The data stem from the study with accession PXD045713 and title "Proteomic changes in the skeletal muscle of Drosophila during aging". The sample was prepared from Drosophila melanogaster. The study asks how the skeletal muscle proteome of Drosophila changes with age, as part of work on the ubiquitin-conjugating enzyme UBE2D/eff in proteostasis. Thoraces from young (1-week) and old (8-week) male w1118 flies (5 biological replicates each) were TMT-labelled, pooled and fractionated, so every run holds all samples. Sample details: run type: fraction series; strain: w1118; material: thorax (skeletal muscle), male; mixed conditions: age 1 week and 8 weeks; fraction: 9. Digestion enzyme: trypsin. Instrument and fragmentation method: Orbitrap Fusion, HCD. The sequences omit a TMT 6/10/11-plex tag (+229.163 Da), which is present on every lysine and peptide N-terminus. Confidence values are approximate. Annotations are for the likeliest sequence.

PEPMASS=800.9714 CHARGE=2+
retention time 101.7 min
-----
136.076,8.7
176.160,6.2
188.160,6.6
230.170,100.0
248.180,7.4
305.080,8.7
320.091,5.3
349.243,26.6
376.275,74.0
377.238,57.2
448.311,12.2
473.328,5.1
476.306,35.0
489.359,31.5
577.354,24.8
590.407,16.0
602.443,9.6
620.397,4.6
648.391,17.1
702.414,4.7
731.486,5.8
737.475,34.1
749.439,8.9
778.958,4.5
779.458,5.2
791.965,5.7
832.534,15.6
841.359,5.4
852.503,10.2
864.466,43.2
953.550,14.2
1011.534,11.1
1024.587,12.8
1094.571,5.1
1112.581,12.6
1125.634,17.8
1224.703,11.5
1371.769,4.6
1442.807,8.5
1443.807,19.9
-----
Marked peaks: 376.275: y1; 489.359: y2; 590.407: y3; 737.475: y4; 852.503: y5; 953.550: y6; 1024.587: y7; 1125.634: y8; 1224.703: y9; 377.238: b1; 476.306: b2; 577.354: b3; 648.391: b4; 749.439: b5; 864.466: b6; 1011.534: b7; 1112.581: b8; 1094.571: b8-H2O; 349.243: a1; 448.311: a2; 620.397: a4; 791.965: precursor-H2O++; 230.170: cleaved tag
Top candidate: FVTATDFTLK
Assignment confidence: 99%
Modifications: only the fixed ones; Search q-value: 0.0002; Order not fixed by the main ion series: none